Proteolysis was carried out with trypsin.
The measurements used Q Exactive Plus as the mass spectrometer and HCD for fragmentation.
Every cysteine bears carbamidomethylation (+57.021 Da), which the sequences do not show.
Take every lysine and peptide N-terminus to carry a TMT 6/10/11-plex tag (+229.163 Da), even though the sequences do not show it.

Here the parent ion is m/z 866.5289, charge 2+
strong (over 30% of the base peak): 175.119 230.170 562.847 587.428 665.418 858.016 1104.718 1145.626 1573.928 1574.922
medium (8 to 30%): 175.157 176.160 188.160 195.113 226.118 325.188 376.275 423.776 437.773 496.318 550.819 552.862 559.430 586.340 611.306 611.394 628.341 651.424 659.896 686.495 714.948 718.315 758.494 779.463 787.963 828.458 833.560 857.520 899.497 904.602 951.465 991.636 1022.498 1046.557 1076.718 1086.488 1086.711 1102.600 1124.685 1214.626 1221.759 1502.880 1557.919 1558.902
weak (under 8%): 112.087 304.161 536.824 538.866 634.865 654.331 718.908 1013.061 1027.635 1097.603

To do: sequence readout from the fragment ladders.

With m/z 866.5289 and charge 2+, the precursor has a neutral mass of 1731.043 Da.

y ions read from the C-terminal end; the starting point is water plus a proton (19.018):
y1 175.119: +156.101 = R
y2 304.161: +129.042 = E
y? 628.341: +324.180 = a stretch that the mass alone does not identify
y? 828.458: +200.117 = possibly L/I + S, or T + V
y? 899.497: +71.039 = A
y? 1046.557: +147.060 = F
y? 1145.626: +99.069 = V
From the last y ion to the whole peptide (MH+): 586.42 = K(+229.16) with the terminal +229.16

b series, read from the N-terminus, beginning at a proton (1.007):
b1 587.428: +586.421 = K(+229.16) with the terminal +229.16
b2 686.495: +99.067 = V
b3 833.560: +147.065 = F
b4 904.602: +71.042 = A
b5 991.636: +87.034 = S
b6 1104.718: +113.082 = L/I

These singly charged ions give only part of the sequence: KVFASL[324.180]ER. L is written for L/I.

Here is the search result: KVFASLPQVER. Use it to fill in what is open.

Gap 324.180 -> PQV (324.180)
The whole peptide comes to 1731.045 Da, against 1731.043 measured.

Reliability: secure, 99%
Peak identities:
  230.170 cleaved tag
  175.119 y1
  1145.626 y10
  1104.718 b6
  587.428 b1
  858.016 prec-NH3++
  665.418 b8++
  552.862 b6++
  1046.557 y9
  1557.919 b10
  991.636 b5
  628.341 y5
  496.318 b5++
  226.118 int. PQ
  686.495 b2
  857.520 prec-H2O++
  833.560 b3
  1076.718 a6
  779.463 b10++
  899.497 y8
  904.602 b4
  325.188 int. PQV
  559.430 a1
  828.458 y7
  611.306 y5-NH3
  714.948 b9++
  1086.711 b6-H2O
  112.087 imm. R-NH3
  304.161 y2